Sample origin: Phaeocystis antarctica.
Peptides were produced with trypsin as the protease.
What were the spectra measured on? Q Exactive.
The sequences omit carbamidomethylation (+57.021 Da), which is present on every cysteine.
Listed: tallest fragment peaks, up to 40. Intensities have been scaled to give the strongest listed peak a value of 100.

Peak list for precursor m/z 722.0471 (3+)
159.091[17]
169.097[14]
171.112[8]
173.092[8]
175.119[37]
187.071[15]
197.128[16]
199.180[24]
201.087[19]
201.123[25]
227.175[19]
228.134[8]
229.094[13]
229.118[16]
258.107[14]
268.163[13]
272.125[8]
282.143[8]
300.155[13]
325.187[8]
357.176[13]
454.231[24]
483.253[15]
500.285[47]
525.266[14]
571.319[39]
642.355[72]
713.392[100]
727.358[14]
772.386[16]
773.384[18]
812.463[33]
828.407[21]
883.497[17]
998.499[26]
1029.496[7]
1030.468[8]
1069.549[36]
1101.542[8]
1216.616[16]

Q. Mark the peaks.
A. y1+ (175.12), y4+ (500.29), y5+ (571.32), y6+ (642.36), y7+ (713.39), y8+ (812.46), y9+ (883.50), b2+ (229.12), b3+ (300.16), b8+ (727.36), b9+ (828.41), y4-NH3+ (483.25), b3-H2O+ (282.14), a2+ (201.12), internal PA (169.10), internal VA (171.11), internal AT (173.09), internal GE (187.07), internal PV (197.13), internal AE (201.09), internal AGV (228.13), internal EAG (258.11), internal PAV (268.16), internal AEA (272.13), internal PAVG (325.19), internal EAGV (357.18), internal PAVGE (454.23), internal PAVGEA (525.27)

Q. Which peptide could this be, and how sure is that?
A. EVAEAGVATPAVGEAVAAAPVER
Confidence: 0.99
Close rivals: n/a

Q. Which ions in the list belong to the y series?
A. y1, y4, y5, y6, y7, y8 and y9.